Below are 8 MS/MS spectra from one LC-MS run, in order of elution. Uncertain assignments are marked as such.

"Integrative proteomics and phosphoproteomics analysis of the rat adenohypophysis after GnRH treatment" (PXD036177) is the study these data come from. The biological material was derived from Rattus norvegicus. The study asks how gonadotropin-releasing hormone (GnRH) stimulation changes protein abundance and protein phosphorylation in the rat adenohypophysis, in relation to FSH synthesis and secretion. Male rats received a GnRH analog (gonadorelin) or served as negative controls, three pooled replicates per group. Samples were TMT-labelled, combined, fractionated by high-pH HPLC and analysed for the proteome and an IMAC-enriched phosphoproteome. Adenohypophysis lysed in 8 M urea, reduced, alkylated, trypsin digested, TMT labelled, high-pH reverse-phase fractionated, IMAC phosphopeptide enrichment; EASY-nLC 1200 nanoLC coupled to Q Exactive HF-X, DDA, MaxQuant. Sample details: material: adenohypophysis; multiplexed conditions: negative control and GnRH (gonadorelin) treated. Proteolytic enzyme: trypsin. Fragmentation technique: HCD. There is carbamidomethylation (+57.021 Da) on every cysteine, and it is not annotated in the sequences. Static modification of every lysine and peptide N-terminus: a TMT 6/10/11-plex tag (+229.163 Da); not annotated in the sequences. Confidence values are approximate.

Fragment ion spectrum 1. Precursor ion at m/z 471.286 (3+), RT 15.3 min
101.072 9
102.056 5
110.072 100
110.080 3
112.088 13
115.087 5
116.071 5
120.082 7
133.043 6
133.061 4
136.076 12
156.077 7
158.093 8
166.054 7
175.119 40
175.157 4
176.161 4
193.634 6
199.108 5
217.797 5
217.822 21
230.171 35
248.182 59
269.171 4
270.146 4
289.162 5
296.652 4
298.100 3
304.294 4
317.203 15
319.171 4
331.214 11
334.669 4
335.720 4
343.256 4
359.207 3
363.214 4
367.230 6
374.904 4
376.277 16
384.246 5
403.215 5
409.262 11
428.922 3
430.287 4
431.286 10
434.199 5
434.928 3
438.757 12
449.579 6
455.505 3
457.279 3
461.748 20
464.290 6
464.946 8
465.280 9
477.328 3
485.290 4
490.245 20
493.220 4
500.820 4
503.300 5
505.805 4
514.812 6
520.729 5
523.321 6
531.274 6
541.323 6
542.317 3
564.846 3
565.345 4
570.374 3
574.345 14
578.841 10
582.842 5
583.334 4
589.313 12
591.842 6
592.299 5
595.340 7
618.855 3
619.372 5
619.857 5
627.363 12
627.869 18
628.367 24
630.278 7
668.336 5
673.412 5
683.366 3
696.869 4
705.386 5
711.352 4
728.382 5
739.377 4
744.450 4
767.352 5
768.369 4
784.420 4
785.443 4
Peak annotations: imm. H 110.072, y_1 175.119, intact tag 230.171, imm. R-NH3 112.088, y_3 331.214, y_5++ 409.262, precursor-H2O+++ 465.280, y_1-NH3 158.093, b_3 595.340, b_1 367.230, y_7++ 523.321, b_5++ 541.323, imm. E 102.056, b_7++ 619.372
Match: HLDKEVGR, 65%
Precursor neutral mass: 1410.836 Da

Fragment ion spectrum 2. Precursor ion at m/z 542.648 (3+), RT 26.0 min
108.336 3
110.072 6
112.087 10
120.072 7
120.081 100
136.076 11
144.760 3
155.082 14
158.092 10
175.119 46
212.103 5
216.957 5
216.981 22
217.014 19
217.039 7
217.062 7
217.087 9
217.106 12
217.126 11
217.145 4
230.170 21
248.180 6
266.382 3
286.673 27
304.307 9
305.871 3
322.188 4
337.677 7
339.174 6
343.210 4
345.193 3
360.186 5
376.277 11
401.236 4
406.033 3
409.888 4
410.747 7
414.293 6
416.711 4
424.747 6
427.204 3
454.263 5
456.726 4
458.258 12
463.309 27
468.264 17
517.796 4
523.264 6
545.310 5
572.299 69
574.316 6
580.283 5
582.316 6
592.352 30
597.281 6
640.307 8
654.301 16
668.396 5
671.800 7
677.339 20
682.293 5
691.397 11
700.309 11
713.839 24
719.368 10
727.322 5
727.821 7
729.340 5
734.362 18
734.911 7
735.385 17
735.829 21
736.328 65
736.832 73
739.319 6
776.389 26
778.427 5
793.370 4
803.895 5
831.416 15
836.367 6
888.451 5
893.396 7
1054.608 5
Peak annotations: y_3 592.352, y_2 463.309, b_3++ 286.673, intact tag 230.170, b_6++ 468.264, y_1 376.277, imm. Y 136.076, imm. R-NH3 112.087, b_5++ 424.747, b_8++ 582.316, y_7 1054.608, b_4-NH3 668.396, b_7++ 517.796, b_4++ 343.210
Match: RADLYSVESK, 90%
Chemical formula: C66[13C]8H122N16[15N]2O22 | Monoisotopic mass: 1624.9190 Da | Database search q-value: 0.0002 | Precursor neutral mass: 1624.922 Da | Order not shown by the fragments: R1-D3

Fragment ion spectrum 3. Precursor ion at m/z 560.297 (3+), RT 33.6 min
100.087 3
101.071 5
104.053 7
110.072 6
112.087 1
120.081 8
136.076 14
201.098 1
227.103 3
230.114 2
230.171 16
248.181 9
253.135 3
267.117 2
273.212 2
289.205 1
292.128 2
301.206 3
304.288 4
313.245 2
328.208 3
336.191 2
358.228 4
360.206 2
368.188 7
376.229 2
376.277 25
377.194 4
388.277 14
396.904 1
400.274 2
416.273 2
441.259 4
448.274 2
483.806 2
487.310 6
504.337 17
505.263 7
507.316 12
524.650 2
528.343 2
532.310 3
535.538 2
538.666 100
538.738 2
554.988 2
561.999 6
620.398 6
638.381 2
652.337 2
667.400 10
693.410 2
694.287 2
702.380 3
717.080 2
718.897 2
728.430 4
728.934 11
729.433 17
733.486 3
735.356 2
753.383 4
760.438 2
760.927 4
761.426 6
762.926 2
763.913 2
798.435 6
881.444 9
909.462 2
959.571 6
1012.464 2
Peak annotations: y_1 376.277, y_2 504.337, intact tag 230.171, imm. Y 136.076, y_3 667.400, b_5 881.444, imm. F 120.081, b_2 505.263, imm. M 104.053, y_2-NH3 487.310, y_4 798.435, imm. Q 101.071, b_4 753.383, b_1 358.228, b_3 652.337, y_5-NH3 909.462
Match: QM[Oxidation]FTQMYQK, 99%
Chemical formula: C69[13C]8H121N15[15N]2O20S2 | Monoisotopic mass: 1677.8624 Da | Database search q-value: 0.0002 | Precursor neutral mass: 1677.869 Da | Order not shown by the fragments: none

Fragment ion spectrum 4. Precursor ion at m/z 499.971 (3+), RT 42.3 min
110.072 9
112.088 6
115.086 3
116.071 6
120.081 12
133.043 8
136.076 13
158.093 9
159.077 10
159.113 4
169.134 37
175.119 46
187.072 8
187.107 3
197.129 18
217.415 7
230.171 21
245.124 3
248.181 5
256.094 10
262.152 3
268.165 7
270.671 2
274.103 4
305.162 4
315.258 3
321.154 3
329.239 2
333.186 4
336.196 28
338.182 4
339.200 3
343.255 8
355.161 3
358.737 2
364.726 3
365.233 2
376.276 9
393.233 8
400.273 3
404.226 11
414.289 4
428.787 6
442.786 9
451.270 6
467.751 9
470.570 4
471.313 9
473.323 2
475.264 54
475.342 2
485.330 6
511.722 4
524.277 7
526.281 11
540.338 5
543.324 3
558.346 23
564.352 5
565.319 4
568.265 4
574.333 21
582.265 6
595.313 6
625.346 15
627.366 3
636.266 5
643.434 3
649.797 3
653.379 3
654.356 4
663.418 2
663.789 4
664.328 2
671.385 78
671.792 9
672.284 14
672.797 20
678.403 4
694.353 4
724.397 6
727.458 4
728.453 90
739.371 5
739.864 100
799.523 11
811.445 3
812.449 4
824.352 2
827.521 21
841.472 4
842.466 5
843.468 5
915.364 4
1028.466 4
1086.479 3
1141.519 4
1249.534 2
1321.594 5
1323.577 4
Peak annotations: b_5 728.453, y_7 671.385, y_5 475.264, y_1 175.119, int VP-CO 169.134, y_7++ 336.196, b_3 558.346, intact tag 230.171, b_6 827.521, y_6 574.333, int VP 197.129, y_4 404.226, a_6 799.523, int AS 159.077, y_1-NH3 158.093, b_2 471.313, b_1 343.255, int PVA 268.165, imm. R-NH3 112.088, b_3-H2O 540.338, y_7-NH3 654.356, y_3 333.186, y_7-H2O 653.379, a_1 315.258, y_2 262.152, y_2-NH3 245.124
Match: LQSLGVPVAAASR, 99%
Chemical formula: C63[13C]4H117N18[15N]O19 | Monoisotopic mass: 1496.8878 Da | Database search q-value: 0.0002 | Precursor neutral mass: 1496.891 Da | Order not shown by the fragments: L4-G5

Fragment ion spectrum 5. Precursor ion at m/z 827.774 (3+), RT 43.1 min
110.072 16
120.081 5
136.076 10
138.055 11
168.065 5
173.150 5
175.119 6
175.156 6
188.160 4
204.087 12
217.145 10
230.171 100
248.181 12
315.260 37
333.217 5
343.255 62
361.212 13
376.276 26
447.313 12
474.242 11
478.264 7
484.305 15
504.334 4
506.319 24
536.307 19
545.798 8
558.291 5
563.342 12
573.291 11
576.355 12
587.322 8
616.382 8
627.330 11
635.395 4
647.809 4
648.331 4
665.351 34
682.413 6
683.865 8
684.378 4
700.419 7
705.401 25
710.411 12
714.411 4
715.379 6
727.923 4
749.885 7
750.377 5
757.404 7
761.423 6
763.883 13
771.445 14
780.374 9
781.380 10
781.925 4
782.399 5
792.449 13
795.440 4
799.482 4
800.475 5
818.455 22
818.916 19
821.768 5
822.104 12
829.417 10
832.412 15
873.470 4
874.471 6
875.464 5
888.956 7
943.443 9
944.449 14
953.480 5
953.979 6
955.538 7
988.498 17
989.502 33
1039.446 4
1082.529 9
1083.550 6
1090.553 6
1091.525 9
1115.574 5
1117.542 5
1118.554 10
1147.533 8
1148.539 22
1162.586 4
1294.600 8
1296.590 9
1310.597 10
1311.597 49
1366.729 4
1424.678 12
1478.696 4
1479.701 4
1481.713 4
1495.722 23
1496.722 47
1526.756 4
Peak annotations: intact tag 230.171, y_1 376.276, y_4 705.401, imm. H 110.072, b_11++ 832.412, b_10++ 763.883, b_4-NH3 710.411, y_3 576.355, y_2 447.313, precursor-NH3+++ 822.104, b_8++ 627.330, imm. Y 136.076, b_9++ 683.865, b_7++ 545.798, y_6 955.538, b_12++ 888.956, b_13++ 13C 953.979, y_5-H2O 800.475, y_7 1115.574, y_7++ 558.291, precursor-H2O+++ 821.768, b_13++ 953.480, b_9 1366.729, b_10 1526.756
Match: RQNVAYEYLCHLEEAK, 99%
Chemical formula: C104[13C]8H175N27[15N]2O32S | Monoisotopic mass: 2480.2888 Da | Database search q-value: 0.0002 | Precursor neutral mass: 2480.300 Da | Order not shown by the fragments: R1-E7
Probably co-isolated: IYGFYDECK (2+, m/z 826.93): b_2 506.319, y_2 536.307, b_3 563.342, y_3 665.351, y_4 780.374, b_5 873.470, y_5 943.443, b_6 988.498, b_7 1117.542, y_7 1147.533, y_8 1310.597

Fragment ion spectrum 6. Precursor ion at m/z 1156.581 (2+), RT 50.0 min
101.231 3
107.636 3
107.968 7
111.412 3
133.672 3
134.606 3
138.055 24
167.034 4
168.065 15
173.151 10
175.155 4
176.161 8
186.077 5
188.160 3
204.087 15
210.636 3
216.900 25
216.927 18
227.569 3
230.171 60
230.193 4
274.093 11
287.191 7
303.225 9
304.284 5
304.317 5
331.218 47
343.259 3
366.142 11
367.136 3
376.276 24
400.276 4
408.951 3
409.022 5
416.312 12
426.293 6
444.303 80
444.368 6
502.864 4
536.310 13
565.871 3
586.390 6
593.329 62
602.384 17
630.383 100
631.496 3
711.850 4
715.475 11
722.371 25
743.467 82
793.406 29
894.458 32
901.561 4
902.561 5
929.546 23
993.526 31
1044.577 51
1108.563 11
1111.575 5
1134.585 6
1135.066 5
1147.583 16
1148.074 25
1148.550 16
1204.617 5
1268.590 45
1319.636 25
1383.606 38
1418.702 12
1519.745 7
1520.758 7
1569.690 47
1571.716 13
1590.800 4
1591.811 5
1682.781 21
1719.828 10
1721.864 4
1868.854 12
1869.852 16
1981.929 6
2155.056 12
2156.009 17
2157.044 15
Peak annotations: b_3 630.383, b_4 743.467, b_2 444.303, y_3 593.329, intact tag 230.171, b_6 1044.577, y_11 1569.690, b_1 331.218, y_9 1268.590, y_10 1383.606, y_6 894.458, y_7 993.526, y_5 793.406, precursor-NH3++ 1148.074, y_4 722.371, b_8 1319.636, y_1 376.276, b_5 929.546, y_12 1682.781, a_3 602.384, precursor-H2O++ 1147.583, y_13 13C 1869.852, y_2 536.310, y_13 1868.854, b_9 1418.702, a_2 416.312, y_8 1108.563, a_4 715.475, b_12 1719.828, a_1 303.225, b_10 13C 1520.758, b_10 1519.745, y_14 1981.929, b_2-H2O 426.293, b_7 1204.617, b_11 13C 1591.811, b_11 1590.800
Match: TLWLWDCDVTAEGCK, 99%
Chemical formula: C97[13C]8H160N22[15N]2O30S2 | Monoisotopic mass: 2311.1383 Da | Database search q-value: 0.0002 | Precursor neutral mass: 2311.147 Da | Order not shown by the fragments: none

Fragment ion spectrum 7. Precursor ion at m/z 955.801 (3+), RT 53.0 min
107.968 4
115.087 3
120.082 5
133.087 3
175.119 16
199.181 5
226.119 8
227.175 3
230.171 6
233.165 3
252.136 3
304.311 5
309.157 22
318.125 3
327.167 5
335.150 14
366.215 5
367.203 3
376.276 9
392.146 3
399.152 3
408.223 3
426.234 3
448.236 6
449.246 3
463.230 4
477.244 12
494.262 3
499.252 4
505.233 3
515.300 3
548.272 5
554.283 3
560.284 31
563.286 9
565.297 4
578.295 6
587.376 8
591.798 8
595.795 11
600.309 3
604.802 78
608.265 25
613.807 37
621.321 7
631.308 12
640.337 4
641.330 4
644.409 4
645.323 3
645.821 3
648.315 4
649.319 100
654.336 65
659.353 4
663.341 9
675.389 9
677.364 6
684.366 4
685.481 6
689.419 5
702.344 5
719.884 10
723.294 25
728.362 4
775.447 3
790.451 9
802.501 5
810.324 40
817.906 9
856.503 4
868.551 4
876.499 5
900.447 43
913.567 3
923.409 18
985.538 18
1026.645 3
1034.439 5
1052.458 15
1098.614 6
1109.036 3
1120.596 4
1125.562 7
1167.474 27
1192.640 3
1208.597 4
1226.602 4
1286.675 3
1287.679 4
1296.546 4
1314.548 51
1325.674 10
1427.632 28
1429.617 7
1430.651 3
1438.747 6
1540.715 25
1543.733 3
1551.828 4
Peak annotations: b_4 649.319, y_10 1314.548, b_7 900.447, y_6 810.324, y_11 1427.632, y_9 1167.474, y_12 1540.715, y_4 608.265, y_5 723.294, int PQT-H2O 309.157, y_7 923.409, y_1 175.119, y_8 1052.458, y_2 335.150, b_4-H2O 631.308, int PPGPQ 477.244, b_11 1325.674, int PQ 226.119, a_4 621.321, b_9 1125.562, int PPGPQT 578.295, y_3 448.236, intact tag 230.171, b_12 1438.747, b_3 548.272, y_8-H2O 1034.439, int LI-CO 199.181, imm. F 120.082, int PQT 327.167, y_10-H2O 1296.546, b_10 1226.602, b_5-H2O 728.362, b_10-H2O 1208.597, int FDE 392.146, y_19++ 1109.036, int IFDE 505.233, int LI 227.175, int PPG 252.136, y_2-NH3 318.125, int PQTV 426.234
Match: ACSTPPGPQTVLIFDELSDCLCR, 99%
Chemical formula: C119[13C]4H198N31[15N]O40S3 | Monoisotopic mass: 2864.3710 Da | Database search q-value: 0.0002 | Precursor neutral mass: 2864.381 Da | Order not shown by the fragments: A1-S3, P5-G7, P8-Q9
Probably co-isolated: QLFALSCAAEEQGMLPEDLSGVIR (3+, m/z 955.16): y_6 644.409, b_4 689.419, b_5 802.501, y_9 985.538, y_10 1098.614, y_12 1286.675

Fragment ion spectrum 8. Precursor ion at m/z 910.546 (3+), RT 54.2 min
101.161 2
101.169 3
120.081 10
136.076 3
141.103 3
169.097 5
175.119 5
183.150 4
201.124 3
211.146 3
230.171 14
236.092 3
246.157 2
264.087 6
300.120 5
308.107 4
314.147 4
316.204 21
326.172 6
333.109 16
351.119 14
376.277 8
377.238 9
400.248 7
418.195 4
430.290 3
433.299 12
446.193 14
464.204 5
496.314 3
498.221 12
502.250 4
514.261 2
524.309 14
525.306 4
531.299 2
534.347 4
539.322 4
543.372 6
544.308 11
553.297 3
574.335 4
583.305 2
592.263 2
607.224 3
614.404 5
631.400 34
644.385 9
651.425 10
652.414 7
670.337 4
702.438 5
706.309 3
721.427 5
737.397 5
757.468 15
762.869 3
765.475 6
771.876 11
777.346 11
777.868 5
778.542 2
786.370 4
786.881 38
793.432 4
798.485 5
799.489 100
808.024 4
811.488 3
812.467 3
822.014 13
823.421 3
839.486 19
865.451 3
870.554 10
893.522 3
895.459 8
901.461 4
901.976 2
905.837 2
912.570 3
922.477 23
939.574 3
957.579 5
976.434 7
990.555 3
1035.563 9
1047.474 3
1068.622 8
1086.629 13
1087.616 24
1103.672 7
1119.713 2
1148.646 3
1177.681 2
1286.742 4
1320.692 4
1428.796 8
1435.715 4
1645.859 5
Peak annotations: y_8 1087.616, intact tag 230.171, b_2 524.309, b_10++ 822.014, y_2 433.299, y_8++ 544.308, imm. F 120.081, b_11++ 870.554, b_7++ 651.425, b_1 377.238, y_11 1428.796, y_1 376.277, y_16++ 1103.672, b_9++ 765.475, y_7 990.555, y_12++ 893.522, a_2 496.314, b_17++ 1177.681
Match: FFPPILKPMLPPNAFQGK, 99%
Chemical formula: C125[13C]12H212N25[15N]3O27S | Monoisotopic mass: 2728.6111 Da | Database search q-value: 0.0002 | Precursor neutral mass: 2728.616 Da | Order not shown by the fragments: P3-L6, P8-M9, P12-Q16